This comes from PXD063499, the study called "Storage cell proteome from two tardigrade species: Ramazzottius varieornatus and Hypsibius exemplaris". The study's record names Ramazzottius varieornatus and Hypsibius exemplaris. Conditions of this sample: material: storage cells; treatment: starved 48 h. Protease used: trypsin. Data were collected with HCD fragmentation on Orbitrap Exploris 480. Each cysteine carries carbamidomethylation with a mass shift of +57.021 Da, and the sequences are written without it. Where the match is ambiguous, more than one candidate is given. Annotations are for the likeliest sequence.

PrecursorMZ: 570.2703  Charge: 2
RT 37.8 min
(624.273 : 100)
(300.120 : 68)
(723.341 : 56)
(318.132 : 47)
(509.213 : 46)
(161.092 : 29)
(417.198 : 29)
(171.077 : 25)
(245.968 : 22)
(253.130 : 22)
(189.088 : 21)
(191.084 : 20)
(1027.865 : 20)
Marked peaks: [(253.130, "y(2) +HP"), (624.273, "y(7)"), (723.341, "y(8) +V"), (189.088, "b(2) +TS"), (318.132, "b(3) +E"), (417.198, "b(4) +V"), (171.077, "b(2)-H2O"), (300.120, "b(3)-H2O"), (161.092, "a(2)")]
What it could be: {"TSEVVGADGAHP": "90%"}
Calculated monoisotopic mass: 1138.5255 Da | Mass error: +0.5 ppm | Intensity explained: 78% | Bonds covered: 5 of 11 | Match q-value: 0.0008 | Measured neutral mass: 1138.526 Da | Order taken from the database: T1-S2, G6-A10, H11-P12